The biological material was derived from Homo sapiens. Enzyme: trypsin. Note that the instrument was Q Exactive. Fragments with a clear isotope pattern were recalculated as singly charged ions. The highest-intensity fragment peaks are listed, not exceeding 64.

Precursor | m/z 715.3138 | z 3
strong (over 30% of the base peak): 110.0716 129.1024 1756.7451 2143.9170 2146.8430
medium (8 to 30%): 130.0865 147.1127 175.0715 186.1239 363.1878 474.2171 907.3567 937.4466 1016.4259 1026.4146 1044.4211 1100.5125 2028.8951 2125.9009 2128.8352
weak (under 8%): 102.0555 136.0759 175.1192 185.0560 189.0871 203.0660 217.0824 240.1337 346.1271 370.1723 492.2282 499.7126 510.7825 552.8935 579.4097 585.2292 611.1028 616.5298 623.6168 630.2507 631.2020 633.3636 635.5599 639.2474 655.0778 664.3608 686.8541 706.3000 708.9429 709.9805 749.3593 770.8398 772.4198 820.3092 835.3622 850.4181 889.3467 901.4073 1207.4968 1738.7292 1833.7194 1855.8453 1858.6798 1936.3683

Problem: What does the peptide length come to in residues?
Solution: It has 19 residues.

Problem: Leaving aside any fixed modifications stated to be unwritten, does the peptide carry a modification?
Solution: No, none to report.

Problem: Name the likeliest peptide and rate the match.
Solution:
#1 DSGKSEESSHYSTEKESEK	near certain

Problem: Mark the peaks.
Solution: 102.0555 [imm. E] | 110.0716 [imm. H] | 129.1024 [y1-H2O] | 130.0865 [y1-NH3] | 136.0759 [imm. Y] | 147.1127 [y1] | 175.0715 [a2] | 185.0560 [b2-H2O] | 186.1239 [int(GK)] | 189.0871 [int(ST)] | 203.0660 [b2] | 217.0824 [int(SE)] | 346.1271 [int(SEE)] | 363.1878 [y3] | 370.1723 [b4-H2O] | 474.2171 [y4-H2O] | 492.2282 [y4] | 639.2474 [b12-NH3^2] | 749.3593 [y6] | 770.8398 [y13^2] | 835.3622 [y14^2] | 850.4181 [y7] | 889.3467 [b9-H2O] | 907.3567 [b9] | 937.4466 [y8] | 1016.4259 [a10] | 1026.4146 [b10-H2O] | 1044.4211 [b10] | 1100.5125 [y9] | 1207.4968 [b11] | 1738.7292 [y15-H2O] | 1756.7451 [y15] | 2028.8951 [y18] | 2143.9170 [parent]

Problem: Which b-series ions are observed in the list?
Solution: b2, b9, b10 and b11.